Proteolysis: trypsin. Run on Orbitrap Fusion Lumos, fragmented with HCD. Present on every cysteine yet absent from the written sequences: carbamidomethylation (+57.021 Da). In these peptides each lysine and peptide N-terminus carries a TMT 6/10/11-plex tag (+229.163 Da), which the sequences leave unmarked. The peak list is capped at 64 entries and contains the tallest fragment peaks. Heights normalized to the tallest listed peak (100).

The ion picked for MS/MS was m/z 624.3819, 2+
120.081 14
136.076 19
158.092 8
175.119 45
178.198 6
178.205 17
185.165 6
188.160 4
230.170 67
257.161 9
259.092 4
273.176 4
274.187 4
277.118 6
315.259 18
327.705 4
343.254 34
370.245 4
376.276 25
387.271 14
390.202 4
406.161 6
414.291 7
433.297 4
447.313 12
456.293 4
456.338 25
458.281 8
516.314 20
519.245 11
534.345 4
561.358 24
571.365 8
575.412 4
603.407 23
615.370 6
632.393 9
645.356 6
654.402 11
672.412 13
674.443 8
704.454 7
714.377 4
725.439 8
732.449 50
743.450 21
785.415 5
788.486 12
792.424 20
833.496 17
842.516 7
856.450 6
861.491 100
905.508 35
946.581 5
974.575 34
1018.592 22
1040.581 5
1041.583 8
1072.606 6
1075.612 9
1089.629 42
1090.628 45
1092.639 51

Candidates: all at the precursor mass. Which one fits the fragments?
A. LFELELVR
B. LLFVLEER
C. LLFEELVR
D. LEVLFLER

C, namely LLFEELVR. b and y ions that find a matching peak: 9 for A, 7 for B, 13 for C and 4 for D.

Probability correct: 99%
Ions assigned: y1 (175.12), y2 (274.19), y3 (387.27), y4 (516.31), y5 (645.36), y6 (792.42), y7 (905.51), b1 (343.25), b2 (456.34), b3 (603.41), b4 (732.45), b5 (861.49), b6 (974.58), y1-NH3 (158.09), y2-NH3 (257.16), y3-NH3 (370.25), a1 (315.26), a3 (575.41), a4 (704.45), a5 (833.50), a6 (946.58), precursor-H2O(2+) (615.37), int(EE) (259.09), int(FE) (277.12), int(LFE) (390.20), int(FEE) (406.16), int(LFEE) (519.25), immonium F (120.08), cleaved tag (230.17)
Likely interfering peptide: LAFLNVQAAEEALPR (3+, m/z 624.36): b2 (414.29), y4 (456.29), b3 (561.36), b4 (674.44), y6 (714.38), y7 (785.42), b5 (788.49), y8 (856.45)